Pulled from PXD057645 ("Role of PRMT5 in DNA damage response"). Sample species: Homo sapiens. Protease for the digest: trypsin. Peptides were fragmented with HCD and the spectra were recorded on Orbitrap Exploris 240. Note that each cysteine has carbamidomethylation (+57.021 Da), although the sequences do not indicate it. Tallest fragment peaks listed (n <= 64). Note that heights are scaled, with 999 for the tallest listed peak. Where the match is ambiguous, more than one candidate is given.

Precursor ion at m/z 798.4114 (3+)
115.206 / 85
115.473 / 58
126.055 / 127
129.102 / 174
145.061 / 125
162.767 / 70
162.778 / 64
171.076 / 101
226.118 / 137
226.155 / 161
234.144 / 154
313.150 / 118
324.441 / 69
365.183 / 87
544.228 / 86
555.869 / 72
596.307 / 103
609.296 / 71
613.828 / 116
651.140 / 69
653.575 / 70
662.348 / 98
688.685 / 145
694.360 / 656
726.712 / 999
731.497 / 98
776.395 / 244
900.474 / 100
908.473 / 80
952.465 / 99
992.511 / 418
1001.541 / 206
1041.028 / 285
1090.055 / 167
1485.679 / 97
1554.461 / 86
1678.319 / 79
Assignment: SGAPPPSGSAVSTAPQPKPADKMSK
How sure: high, 90%
Not ruled out: none
Modified residues: none
Molecular formula: C102H169N29O35S
Calculated monoisotopic mass: 2392.2057 Da
Mass error: +2.8 ppm
Backbone bonds with an ion: 10 of 24
From protein: SRSF protein kinase 1 (SRPK1, Q96SB4)
Protein positions: 241-265
Measured neutral mass: 2392.212 Da
Ions assigned: 129.102 y1-H2O, 145.061 b2, 226.118 int. GAP, 234.144 y2, 313.150 b4, 365.183 y3, 613.828 y11(2+), 726.712 y22(3+), 776.395 y7, 900.474 y18(2+), 992.511 y20(2+), 1001.541 y9, 1041.028 y21(2+)